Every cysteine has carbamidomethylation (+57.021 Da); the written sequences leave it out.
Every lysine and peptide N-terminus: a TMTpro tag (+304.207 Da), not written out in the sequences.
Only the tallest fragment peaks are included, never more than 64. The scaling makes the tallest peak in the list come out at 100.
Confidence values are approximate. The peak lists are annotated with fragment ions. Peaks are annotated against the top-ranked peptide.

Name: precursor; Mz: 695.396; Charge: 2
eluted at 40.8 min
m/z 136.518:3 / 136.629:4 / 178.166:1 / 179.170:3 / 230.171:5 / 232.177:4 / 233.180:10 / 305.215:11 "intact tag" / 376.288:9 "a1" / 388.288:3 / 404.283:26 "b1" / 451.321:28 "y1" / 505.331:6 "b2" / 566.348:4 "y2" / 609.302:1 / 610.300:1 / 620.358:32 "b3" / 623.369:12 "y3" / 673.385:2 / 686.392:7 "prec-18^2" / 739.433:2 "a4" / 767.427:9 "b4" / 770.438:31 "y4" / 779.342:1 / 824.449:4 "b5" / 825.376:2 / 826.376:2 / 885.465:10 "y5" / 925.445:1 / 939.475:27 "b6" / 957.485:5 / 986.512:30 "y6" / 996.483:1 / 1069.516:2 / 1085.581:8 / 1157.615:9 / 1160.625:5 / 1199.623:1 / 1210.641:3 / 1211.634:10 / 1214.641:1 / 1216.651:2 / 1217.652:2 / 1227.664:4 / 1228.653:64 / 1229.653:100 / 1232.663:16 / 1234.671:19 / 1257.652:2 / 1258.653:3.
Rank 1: VTDFGDK (99%)
Modified residues: only the fixed ones | Cleavages seen: 6 of 6 | Protein match: Cytoplasmic dynein 1 heavy chain 1 (Dync1h1, Q9JHU4) | Organism: Mus musculus | Measured neutral mass: 1388.777 Da

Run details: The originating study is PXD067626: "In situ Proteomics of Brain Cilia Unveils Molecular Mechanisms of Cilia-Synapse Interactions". Biological source: Mus musculus. Proximity biotinylation with an Arl13b-TurboID knock-in mouse was used to map the proteome of primary cilia in brain and compare it with kidney cilia. Streptavidin-enriched biotinylated proteins from TurboID and control tissues were quantified by multiplexed TMTpro proteomics after high-pH fractionation. Peptides were produced with trypsin as the protease. Fragmentation type: HCD.